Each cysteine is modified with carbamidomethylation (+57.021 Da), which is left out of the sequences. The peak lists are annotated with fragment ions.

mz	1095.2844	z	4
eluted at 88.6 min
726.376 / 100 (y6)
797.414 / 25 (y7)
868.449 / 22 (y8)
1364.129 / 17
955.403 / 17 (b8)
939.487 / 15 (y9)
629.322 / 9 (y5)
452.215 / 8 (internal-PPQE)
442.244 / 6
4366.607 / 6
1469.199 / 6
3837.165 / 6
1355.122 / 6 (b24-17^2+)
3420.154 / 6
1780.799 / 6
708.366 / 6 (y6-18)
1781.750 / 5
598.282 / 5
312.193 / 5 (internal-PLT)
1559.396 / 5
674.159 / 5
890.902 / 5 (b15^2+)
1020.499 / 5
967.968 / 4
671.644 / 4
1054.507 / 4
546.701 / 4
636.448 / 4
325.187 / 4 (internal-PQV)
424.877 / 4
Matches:
1. NTQQHMSQPQVNMQQPAVHVQGQEPLTASMLAAAPPQEQK - 60%
Precursor neutral mass: 4377.108 Da

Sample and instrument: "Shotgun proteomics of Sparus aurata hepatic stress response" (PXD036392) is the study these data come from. This one is from Sparus aurata. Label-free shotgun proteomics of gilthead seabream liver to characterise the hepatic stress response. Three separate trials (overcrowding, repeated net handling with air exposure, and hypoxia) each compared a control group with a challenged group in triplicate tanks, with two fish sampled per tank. Experimental condition: material: liver; trial: net handling; time: 45 days. The digestion used trypsin. The instrument in this experiment was Q Exactive.